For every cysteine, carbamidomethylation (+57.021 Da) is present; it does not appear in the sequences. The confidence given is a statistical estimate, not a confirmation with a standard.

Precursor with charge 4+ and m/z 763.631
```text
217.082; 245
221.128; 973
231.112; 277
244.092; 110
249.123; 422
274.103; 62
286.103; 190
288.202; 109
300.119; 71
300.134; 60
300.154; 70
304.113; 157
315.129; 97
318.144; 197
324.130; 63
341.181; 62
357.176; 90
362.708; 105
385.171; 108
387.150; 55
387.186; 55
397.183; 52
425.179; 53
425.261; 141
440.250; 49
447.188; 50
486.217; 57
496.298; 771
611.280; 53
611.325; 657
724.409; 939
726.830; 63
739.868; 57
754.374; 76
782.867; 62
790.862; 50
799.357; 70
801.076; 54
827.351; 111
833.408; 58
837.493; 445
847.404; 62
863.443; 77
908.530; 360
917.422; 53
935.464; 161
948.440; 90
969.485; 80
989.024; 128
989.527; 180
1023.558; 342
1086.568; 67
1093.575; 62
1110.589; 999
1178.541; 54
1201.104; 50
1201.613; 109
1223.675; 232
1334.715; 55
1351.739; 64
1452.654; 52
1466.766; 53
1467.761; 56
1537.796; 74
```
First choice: FTSESVTEGHPDKVADQISDAILDAHLR [99%]
Mods: none
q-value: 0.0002
Taxon: Coprothermobacter proteolyticus
Neutral mass: 3050.495 Da
Matched peaks:
```text
217.082; 245 = internal SE
221.128; 973 = a2
231.112; 277 = b2-H2O
244.092; 110 = internal DQ
249.123; 422 = b2
274.103; 62 = internal SDA
286.103; 190 = internal SES-H2O
288.202; 109 = y2
300.119; 71 = ?
300.134; 60 = ?
300.154; 70 = internal DAI
304.113; 157 = internal SES
315.129; 97 = internal ADQ
318.144; 197 = b3-H2O
324.130; 63 = internal EGH
341.181; 62 = internal PDK
357.176; 90 = internal DQI
362.708; 105 = y6(2+)
385.171; 108 = ?
387.150; 55 = ?
387.186; 55 = internal VTEG
397.183; 52 = ?
425.179; 53 = internal TEGH
425.261; 141 = y3
440.250; 49 = internal PDKV
447.188; 50 = b4-H2O
486.217; 57 = ?
496.298; 771 = y4
611.280; 53 = ?
611.325; 657 = y5
724.409; 939 = y6
726.830; 63 = ?
739.868; 57 = ?
754.374; 76 = ?
782.867; 62 = ?
790.862; 50 = ?
799.357; 70 = ?
801.076; 54 = y22(3+)
827.351; 111 = ?
833.408; 58 = ?
837.493; 445 = y7
847.404; 62 = ?
863.443; 77 = ?
908.530; 360 = y8
917.422; 53 = ?
935.464; 161 = ?
948.440; 90 = ?
969.485; 80 = ?
989.024; 128 = y18(2+)
989.527; 180 = y18(2+) iso1
1023.558; 342 = y9
1086.568; 67 = ?
1093.575; 62 = ?
1110.589; 999 = y10
1178.541; 54 = ?
1201.104; 50 = y22(2+)
1201.613; 109 = y22(2+) iso1
1223.675; 232 = y11
1334.715; 55 = y12-NH3
1351.739; 64 = y12
1452.654; 52 = ?
1466.766; 53 = y13
1467.761; 56 = y13 iso1
1537.796; 74 = y14
```

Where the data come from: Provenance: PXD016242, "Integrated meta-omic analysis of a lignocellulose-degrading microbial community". Sample details: organism: SEM1b microbial consortium (Ruminiclostridium thermocellum, Coprothermobacter proteolyticus, Methanothermobacter thermautotrophicus and others); material: cells from culture; medium: spruce cellulose medium; time: 13 h. For digestion, trypsin was used. Fragment spectra were generated by HCD and measured on Q Exactive.